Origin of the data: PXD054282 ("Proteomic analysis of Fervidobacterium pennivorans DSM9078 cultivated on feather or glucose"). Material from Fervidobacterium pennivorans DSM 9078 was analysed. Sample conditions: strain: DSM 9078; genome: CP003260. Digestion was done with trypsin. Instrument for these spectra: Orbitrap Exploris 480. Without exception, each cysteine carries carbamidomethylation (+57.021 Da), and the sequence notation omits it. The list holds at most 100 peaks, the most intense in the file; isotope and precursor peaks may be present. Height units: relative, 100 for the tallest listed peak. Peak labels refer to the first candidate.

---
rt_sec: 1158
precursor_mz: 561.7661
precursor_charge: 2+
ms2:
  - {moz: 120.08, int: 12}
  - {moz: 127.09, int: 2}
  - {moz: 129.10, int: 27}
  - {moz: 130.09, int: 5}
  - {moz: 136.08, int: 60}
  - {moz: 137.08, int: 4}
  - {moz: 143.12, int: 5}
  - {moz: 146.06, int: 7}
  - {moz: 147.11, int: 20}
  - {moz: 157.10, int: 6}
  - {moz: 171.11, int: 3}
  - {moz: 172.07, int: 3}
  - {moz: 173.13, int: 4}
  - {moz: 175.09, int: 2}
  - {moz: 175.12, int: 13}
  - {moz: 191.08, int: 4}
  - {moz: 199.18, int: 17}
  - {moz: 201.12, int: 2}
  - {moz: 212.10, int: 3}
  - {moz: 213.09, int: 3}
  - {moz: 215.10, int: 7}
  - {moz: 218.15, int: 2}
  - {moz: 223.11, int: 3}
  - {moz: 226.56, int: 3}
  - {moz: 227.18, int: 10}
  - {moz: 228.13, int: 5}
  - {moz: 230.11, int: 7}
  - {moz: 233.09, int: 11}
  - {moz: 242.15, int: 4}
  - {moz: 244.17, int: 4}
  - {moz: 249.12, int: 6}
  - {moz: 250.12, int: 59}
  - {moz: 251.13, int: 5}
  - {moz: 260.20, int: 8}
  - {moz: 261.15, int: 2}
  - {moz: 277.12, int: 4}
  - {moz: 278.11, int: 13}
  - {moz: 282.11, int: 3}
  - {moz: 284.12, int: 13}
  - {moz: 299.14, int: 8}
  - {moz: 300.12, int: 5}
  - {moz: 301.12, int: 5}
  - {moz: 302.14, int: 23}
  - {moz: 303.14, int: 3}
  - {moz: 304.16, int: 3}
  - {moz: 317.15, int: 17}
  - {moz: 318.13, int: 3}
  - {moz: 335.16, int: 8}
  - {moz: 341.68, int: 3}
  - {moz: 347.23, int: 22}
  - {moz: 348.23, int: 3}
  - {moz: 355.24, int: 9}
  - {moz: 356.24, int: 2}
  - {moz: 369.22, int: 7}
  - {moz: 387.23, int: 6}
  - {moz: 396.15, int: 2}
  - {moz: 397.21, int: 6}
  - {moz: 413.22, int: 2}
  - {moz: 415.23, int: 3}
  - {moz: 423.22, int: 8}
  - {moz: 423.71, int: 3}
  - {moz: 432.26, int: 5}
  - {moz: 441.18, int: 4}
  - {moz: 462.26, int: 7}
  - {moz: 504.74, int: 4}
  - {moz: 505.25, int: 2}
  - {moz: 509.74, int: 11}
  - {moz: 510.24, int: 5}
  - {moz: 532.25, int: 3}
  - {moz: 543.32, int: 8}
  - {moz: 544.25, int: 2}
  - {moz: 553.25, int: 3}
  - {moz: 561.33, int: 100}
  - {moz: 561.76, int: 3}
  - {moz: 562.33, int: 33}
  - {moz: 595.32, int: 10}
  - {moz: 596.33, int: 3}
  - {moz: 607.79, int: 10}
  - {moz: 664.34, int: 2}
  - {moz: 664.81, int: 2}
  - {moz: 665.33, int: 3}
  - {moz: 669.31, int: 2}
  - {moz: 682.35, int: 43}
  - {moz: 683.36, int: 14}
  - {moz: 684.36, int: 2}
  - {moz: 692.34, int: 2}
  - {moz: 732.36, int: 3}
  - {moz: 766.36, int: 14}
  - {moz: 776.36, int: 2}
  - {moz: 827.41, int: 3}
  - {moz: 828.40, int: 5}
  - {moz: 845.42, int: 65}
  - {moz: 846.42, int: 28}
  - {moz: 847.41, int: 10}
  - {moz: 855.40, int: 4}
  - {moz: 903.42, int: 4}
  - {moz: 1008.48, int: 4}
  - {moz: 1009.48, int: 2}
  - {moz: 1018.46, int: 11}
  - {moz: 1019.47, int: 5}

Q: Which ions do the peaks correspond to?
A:
175.12  y_1 +R
304.16  y_2 +E
432.26  y_3 +K
595.32  y_4 +Y
682.35  y_5 +S
341.68  y_5^2
845.42  y_6 +Y
423.22  y_6^2
1008.48  y_7 +Y
504.74  y_7^2
278.11  b_2 +NY
441.18  b_3 +Y
415.23  y_3-17
664.34  y_5-18
665.33  y_5-17
827.41  y_6-18
828.40  y_6-17
250.12  a_2
553.25  precursor-17^2
561.76  precursor^2
136.08  Imm-Y
137.08  Imm-Y M+1
423.71  y_6^2 M+1
505.25  y_7^2 M+1
596.33  y_4 M+1
683.36  y_5 M+1
684.36  y_5 M+2
846.42  y_6 M+1
1009.48  y_7 M+1

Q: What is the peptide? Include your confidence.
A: NYYSYKER [99%]

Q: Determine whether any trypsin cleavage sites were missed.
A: The number of missed sites is 1: after K6.

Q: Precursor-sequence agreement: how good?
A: m/z (calc) = 561.7644; error = +3.1 ppm.

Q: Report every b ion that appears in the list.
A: b2 and b3.

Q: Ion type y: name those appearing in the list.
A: y1, y2, y3, y4, y5, y6 and y7.